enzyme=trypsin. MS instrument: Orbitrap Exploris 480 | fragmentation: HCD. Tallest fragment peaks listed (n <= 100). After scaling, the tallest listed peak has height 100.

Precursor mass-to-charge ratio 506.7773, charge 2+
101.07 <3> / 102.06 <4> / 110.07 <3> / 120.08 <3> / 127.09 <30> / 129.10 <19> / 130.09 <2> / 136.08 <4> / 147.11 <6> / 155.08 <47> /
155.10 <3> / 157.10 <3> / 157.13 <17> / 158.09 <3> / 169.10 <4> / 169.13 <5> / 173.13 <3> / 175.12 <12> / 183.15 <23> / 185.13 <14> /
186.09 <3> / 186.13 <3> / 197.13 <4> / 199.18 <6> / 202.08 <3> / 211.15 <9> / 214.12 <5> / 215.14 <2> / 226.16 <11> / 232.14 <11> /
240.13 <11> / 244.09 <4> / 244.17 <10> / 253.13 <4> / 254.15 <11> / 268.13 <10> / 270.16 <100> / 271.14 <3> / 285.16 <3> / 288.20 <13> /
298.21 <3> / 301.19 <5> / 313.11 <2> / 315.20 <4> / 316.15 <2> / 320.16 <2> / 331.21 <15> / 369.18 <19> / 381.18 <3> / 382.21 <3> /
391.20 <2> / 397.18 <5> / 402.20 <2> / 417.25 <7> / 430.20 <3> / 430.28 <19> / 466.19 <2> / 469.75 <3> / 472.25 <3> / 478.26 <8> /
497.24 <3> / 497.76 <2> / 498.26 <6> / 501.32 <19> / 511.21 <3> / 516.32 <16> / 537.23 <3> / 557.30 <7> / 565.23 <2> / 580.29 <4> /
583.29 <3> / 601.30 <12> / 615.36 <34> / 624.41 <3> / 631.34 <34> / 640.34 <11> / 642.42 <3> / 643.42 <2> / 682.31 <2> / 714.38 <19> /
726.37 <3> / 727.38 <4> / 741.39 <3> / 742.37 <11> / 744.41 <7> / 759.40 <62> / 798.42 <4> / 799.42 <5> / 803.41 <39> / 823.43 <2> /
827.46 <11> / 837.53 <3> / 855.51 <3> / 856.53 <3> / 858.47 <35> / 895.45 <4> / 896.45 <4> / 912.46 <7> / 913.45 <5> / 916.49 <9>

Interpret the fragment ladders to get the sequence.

A precursor at m/z 506.7773 with charge 2+ means a neutral mass of 1011.540 Da.

The y-ion series, read from the C-terminus, with a start of 19.018 (water plus a proton):
y1 175.12: +156.10 = R
y2 288.20: +113.08 = L/I
y3 417.25: +129.05 = E
y4 516.32: +99.07 = V
y5 631.34: +115.02 = D
y6 759.40: +128.06 = Q
y7 858.47: +99.07 = V
Step from the final y ion to the whole peptide (MH+): 154.08 = a gap (could be G + P, in either order)

From a start of one proton (1.007), the b ions read from the N-terminal end:
b2 155.08: +154.07 = a gap (could be G + P, in either order)
b3 254.15: +99.07 = V
b4 382.21: +128.06 = Q
b5 497.24: +115.03 = D

What the steps support is [gap 154.07]VQDVELR; they leave the rest open. Mass does not tell L from I, so L stands for either.

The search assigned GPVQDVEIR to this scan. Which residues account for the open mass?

- GP: calculated 154.074, observed 154.07
Whole peptide: calculated 1011.535 Da, measured 1011.540.

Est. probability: 99%
Peak labels: 101.07 = imm(Q), 102.06 = imm(E), 127.09 = a2, 155.08 = b2, 158.09 = y1-17, 175.12 = y1, 226.16 = a3, 254.15 = b3, 288.20 = y2, 382.21 = b4, 417.25 = y3, 469.75 = y8-17^2+, 478.26 = y8^2+, 497.24 = b5, 498.26 = precursor-17^2+, 516.32 = y4, 631.34 = y5, 741.39 = y6-18, 742.37 = y6-17, 759.40 = y6, 858.47 = y7